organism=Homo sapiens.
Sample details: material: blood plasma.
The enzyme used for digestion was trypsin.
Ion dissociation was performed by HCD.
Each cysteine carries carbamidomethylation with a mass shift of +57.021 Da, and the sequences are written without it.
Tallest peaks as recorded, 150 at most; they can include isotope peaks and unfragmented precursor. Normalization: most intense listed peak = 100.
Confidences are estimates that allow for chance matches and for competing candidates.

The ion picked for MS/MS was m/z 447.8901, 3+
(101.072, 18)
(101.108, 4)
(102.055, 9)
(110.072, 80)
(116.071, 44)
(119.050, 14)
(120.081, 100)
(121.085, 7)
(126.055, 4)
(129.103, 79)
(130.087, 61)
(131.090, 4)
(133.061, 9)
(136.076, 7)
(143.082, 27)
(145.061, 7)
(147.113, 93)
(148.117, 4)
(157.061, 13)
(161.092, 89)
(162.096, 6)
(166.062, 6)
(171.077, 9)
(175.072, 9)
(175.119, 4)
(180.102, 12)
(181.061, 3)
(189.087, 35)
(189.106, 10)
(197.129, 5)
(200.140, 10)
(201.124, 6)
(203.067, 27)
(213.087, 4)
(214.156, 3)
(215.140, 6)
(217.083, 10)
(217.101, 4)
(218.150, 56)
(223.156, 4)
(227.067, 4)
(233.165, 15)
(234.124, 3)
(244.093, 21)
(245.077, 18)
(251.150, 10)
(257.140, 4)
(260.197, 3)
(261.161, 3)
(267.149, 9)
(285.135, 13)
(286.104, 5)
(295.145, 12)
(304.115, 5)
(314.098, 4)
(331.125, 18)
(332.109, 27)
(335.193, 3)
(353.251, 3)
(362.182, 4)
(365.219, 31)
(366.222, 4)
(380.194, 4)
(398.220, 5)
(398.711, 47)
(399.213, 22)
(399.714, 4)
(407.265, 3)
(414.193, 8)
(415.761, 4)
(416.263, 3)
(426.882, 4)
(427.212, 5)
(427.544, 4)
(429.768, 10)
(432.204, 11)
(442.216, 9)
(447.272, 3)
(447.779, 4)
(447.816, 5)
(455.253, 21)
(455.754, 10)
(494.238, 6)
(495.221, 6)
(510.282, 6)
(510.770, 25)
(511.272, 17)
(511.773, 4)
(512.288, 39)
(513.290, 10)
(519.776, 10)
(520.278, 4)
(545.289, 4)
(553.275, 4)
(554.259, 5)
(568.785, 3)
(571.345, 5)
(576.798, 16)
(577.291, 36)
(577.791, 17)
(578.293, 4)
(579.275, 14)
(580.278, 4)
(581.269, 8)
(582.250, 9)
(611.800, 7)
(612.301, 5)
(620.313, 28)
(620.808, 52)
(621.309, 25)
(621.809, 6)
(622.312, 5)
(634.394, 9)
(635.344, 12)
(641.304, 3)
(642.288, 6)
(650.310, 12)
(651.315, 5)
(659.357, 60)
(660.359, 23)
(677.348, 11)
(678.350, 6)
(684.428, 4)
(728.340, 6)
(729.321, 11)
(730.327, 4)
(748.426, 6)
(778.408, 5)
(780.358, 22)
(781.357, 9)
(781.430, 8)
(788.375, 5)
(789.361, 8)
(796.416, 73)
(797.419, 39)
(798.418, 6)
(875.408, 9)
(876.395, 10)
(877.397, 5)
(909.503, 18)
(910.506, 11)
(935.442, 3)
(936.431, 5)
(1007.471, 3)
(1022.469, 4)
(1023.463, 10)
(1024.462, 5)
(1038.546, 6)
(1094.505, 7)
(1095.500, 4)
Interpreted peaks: 147.11 (y1) | 218.15 (y2) | 365.22 (y3) | 512.29 (y4) | 659.36 (y5) | 796.42 (y6) | 398.71 (y6 2+) | 909.50 (y7) | 455.25 (y7 2+) | 1038.55 (y8) | 519.78 (y8 2+) | 577.29 (y9 2+) | 620.81 (y10 2+) | 189.09 (b2) | 304.12 (b3) | 129.10 (y1-H2O) | 130.09 (y1-NH3) | 200.14 (y2-H2O) | 201.12 (y2-NH3) | 611.80 (y10-H2O 2+) | 171.08 (b2-H2O) | 286.10 (b3-H2O) | 161.09 (a2) | 442.22 (precursor-NH3 3+) | 175.07 (SD-CO internal) | 203.07 (SD internal) | 217.08 (DQ[Deamidated]-CO internal) | 223.16 (IH-CO internal) | 245.08 (DQ[Deamidated] internal) | 251.15 (IH internal) | 257.14 (HF-CO internal) | 267.15 (FF-CO internal) | 285.14 (HF internal) | 295.15 (FF internal) | 314.10 (SDQ[Deamidated]-H2O internal) | 332.11 (SDQ[Deamidated] internal) | 380.19 (Q[Deamidated]IH internal) | 398.22 (IHF internal) | 432.20 (HFF internal) | 495.22 (DQ[Deamidated]IH internal) | 545.29 (IHFF internal) | 579.28 (HFFF internal) | 101.11 (immonium K) | 110.07 (immonium H) | 120.08 (immonium F) | 121.09 (immonium F isotope) | 131.09 (y1-NH3 isotope) | 148.12 (y1 isotope) | 162.10 (a2 isotope) | 366.22 (y3 isotope) | 399.21 (y6 2+ isotope) | 399.71 (y6 2+ 2nd isotope) | 455.75 (y7 2+ isotope) | 513.29 (y4 isotope) | 520.28 (y8 2+ isotope) | 577.79 (y9 2+ isotope) | 578.29 (y9 2+ 2nd isotope) | 580.28 (HFFF internal isotope) | 612.30 (y10-H2O 2+ isotope) | 621.31 (y10 2+ isotope) | 621.81 (y10 2+ 2nd isotope) | 622.31 (y10 2+ 3rd isotope) | 660.36 (y5 isotope) | 797.42 (y6 isotope) | 798.42 (y6 2nd isotope) | 910.51 (y7 isotope)
Rank 1: TSDQ[Deamidated]IHFFFAK
Estimated confidence: 98%
Bond coverage: 10 of 10; Observed mass: 1340.648 Da